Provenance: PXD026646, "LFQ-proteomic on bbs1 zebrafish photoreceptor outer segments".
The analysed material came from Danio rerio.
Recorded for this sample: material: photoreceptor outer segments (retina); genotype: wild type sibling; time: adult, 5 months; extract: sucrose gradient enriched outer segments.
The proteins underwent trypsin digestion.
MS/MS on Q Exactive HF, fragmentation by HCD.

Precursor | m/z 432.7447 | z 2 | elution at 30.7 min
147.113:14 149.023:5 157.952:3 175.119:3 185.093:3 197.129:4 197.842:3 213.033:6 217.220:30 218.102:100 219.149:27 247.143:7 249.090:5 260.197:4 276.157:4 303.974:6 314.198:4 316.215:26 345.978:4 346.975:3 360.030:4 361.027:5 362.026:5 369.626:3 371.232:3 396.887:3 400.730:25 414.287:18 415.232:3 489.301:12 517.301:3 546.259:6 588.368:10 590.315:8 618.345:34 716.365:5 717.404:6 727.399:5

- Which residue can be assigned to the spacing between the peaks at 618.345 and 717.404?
  A gap of 99.059 fits valine (V), residue mass 99.068.

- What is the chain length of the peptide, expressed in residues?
  The peptide is 8 residues long.

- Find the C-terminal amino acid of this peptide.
  Lysine [K].

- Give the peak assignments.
  147.113 is y(1); 219.149 is a(2); 247.143 is b(2); 276.157 is y(2); 371.232 is internal-VTAV; 517.301 is y(5); 618.345 is y(6); 717.404 is y(7)

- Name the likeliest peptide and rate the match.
  FVTAVAEK - firm, 98%

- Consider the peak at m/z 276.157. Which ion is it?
  m/z: 276.157 | Ion: y(2) | Description: the last 2 residues (EK), charge 1+

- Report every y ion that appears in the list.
  y1, y2, y5, y6 and y7.

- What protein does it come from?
  Glutathione S-transferase kappa 1 (gstk1, A0AB32T2G0), residues 102 to 109 (other genes whose proteins hold it: 1).